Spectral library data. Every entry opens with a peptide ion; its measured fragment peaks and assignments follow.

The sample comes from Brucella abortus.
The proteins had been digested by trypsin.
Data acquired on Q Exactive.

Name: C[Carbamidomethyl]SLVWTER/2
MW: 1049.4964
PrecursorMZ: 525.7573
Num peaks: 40
129.066 5
130.066 1
133.044 17 a1
139.050 7
157.061 16
158.059 4
159.092 5 W immonium
161.039 4
173.128 2 internal-SL-CO
175.104 35
185.134 8
201.123 2 internal-SL
202.064 5
203.049 6
213.160 2 internal-LV
220.076 30 a2
230.060 21 b2-H2O
248.070 33 b2
252.134 3
287.135 2 y2-NH3
304.161 4 y2
315.148 2
326.114 2
333.159 6 a3
343.142 48 b3-H2O
361.155 38 b3
388.183 6 y3-NH3
405.210 21 y3
460.223 2 b4
516.751 2 parent-H2O^2
547.262 2
573.278 4 y4-H2O
574.263 7 y4-NH3
591.290 100 y4
690.358 79 y5
803.443 61 y6
847.523 2
872.461 2 y7-H2O
890.476 32 y7
900.452 2
Confidence: 0.99

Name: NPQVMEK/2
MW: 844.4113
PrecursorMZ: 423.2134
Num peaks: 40
125.072 34
129.103 82 y1-H2O
130.087 67 y1-NH3
136.076 14
147.113 83 y1
153.066 8
175.120 20
183.113 17
195.076 34 b2-NH3
215.140 14
226.118 44 internal-PQ
236.103 29
240.135 23
258.145 50 y2-H2O
261.091 8 internal-ME
264.098 24
276.156 49 y2
302.141 15
309.155 15 y5-NH3^2
322.656 18
323.136 19 b3-NH3
325.187 29 internal-PQV
335.173 20
357.679 21 y6-NH3^2
366.192 75 y6^2
371.183 36
377.180 7
385.181 18
390.210 13
397.674 16
406.188 70
407.195 75 y3
489.279 9
506.269 100 y4
603.278 23
616.310 16 y5-H2O
617.297 92 y5-NH3
634.327 31 y5
644.306 8
731.377 19 y6
Confidence: 0.99

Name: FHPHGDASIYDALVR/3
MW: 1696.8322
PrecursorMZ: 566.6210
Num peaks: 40
120.081 42 F immonium
129.103 18
130.088 8
136.076 90 Y immonium
147.113 8
158.093 7 y1-NH3
175.120 100 y1
183.150 8
185.165 10
187.144 7
201.124 11 internal-SI
207.114 7
229.119 7
235.140 31
242.115 18
245.130 9
263.140 22
269.125 28
285.135 21 b2
287.135 28
340.188 8
386.203 7
387.274 7 y3
416.182 9 b8-H2O^2
425.188 7 b8^2
458.311 61 y4
478.207 8 internal-PHGDA
547.228 20
549.271 35
573.338 65 y5
581.299 17 y11-H2O^2
612.344 11
729.369 8
736.403 81 y6
797.428 7
831.356 26 b8-H2O
849.354 8
854.451 28
855.453 34
1097.587 8
Confidence: 0.99

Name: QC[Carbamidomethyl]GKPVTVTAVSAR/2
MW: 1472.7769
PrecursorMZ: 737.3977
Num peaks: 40
120.081 26
129.103 25
136.076 5
175.120 3 y1
186.124 20 internal-GK
219.150 30
243.091 2
247.145 12
259.094 2
271.087 7 b2-H2O
278.115 5
289.097 6 b2
346.139 4
360.226 4
376.189 4
378.168 2
456.202 12 b4-H2O
476.238 12
492.210 10
523.289 12
591.279 6
604.347 5 y6
639.311 8
673.357 3 y13^2
703.404 4 y7
709.360 2
720.368 2
728.392 34 parent-H2O^2
728.886 42 parent-NH3^2
771.328 3
804.460 13 y8
881.412 2
903.520 2 y9
951.422 2
968.445 8
1000.581 100 y10
1097.487 6
1185.710 10 y12
1208.521 2
1226.524 13
Confidence: 0.99